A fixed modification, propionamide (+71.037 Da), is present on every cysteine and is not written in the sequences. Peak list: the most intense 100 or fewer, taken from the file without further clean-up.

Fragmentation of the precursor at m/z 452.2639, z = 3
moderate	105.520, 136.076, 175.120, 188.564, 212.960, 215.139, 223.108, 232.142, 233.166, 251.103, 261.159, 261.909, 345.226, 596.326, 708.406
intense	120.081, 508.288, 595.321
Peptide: FITTLAISYLGR
Probability: 0.99
Elemental formula: C64H103N15O17 | Calculated monoisotopic mass: 1353.7656 Da | Precursor error: +3.1 ppm | Matched intensity: 88% | Neutral mass: 1353.770 Da
Peak annotations:
175.12  y1
232.14  y2
345.23  y3
508.29  y4
595.32  y5
708.41  y6
261.16  b2
233.17  a2
215.14  IT internal
223.11  SY-CO internal
251.10  SY internal
120.08  F immonium
136.08  Y immonium
596.33  y5 M+1

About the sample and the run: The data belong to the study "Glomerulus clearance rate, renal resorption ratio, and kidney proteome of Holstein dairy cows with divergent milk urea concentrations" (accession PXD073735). This one is from Bos taurus. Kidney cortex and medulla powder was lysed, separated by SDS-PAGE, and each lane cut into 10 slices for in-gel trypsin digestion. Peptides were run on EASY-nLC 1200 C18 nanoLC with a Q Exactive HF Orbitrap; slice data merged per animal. Conditions of this sample: strain: German Holstein; material: kidney cortex and medulla; medium: total mixed ration, 15% crude protein. Proteolysis: trypsin. Instrument for these spectra: Q Exactive HF.